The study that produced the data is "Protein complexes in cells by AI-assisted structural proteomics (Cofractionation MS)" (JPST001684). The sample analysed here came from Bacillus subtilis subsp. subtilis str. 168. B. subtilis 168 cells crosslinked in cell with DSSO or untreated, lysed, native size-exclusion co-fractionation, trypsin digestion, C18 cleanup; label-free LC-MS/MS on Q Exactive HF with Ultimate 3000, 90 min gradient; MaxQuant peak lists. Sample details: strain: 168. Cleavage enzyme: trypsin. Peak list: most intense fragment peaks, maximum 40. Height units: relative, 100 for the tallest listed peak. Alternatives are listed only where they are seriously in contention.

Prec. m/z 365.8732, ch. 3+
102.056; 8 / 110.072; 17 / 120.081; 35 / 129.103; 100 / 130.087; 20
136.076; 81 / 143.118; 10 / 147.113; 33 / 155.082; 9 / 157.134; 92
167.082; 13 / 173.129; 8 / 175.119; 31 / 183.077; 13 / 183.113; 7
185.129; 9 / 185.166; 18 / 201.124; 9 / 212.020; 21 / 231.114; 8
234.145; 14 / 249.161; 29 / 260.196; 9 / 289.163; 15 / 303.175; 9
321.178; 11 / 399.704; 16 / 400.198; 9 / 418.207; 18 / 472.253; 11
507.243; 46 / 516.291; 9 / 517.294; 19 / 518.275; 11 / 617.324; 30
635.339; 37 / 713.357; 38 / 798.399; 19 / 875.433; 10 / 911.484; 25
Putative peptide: AILYKGESSK (0.99)
Modifications: none
Elemental formula: C49H82N12O16
Mass error: +0.5 ppm
Backbone bonds with an ion: 7 of 9
Stretches of unproven order: A1-I2, G6-E7
Marked peaks: 102.056 E immonium, 129.103 y1-H2O+, 130.087 y1-NH3+, 136.076 Y immonium, 147.113 y1+, 157.134 a2+, 185.129 b2+, 234.145 y2+, 321.178 y3+, 399.704 y7++, 507.243 y5+, 617.324 y6-H2O+, 635.339 y6+, 798.399 y7+, 911.484 y8+